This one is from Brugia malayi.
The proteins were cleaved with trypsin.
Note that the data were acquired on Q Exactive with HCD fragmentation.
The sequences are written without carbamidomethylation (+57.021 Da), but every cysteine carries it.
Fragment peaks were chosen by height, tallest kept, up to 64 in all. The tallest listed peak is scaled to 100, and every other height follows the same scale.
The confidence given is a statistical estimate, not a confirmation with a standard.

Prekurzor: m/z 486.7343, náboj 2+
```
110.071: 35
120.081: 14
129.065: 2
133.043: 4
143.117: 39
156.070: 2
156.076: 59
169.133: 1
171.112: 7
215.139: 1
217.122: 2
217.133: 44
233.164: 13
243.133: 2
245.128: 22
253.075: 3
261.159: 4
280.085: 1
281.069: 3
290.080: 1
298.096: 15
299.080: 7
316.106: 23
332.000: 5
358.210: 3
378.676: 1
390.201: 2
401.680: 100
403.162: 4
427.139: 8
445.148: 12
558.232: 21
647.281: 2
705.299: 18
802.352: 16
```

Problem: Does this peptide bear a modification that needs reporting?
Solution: No modification to report.

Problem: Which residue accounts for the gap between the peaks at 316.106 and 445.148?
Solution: They sit 129.042 apart, and that matches glutamate (E) (residue mass 129.043).

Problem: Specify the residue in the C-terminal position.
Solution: Histidine, symbol H.

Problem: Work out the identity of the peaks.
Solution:
110.07	immonium H
120.08	immonium F
133.04	immonium C(cam)
143.12	a2
156.08	y1
171.11	b2
215.14	IE-CO internal
217.13	PF-CO internal
233.16	FI-CO internal
243.13	IE internal
245.13	PF internal
261.16	FI internal
290.08	EC internal
298.10	y2-H2O
316.11	y2
358.21	PFI internal
390.20	FIE internal
401.68	y6 2+
403.16	IEC internal
427.14	y3-H2O
445.15	y3
558.23	y4
647.28	PFIEC internal
705.30	y5
802.35	y6

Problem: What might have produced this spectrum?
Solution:
1. AVPFIECH, probability 99%

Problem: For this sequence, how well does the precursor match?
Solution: m/z (calc) = 486.7340; error = +0.6 ppm.

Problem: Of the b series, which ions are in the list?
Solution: b2.

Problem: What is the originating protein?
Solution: BMA-EMB-9, isoform a (Bma-emb-9, A0A1I9G4A2), residues 1702 to 1709.

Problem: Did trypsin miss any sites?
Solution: The peptide contains none.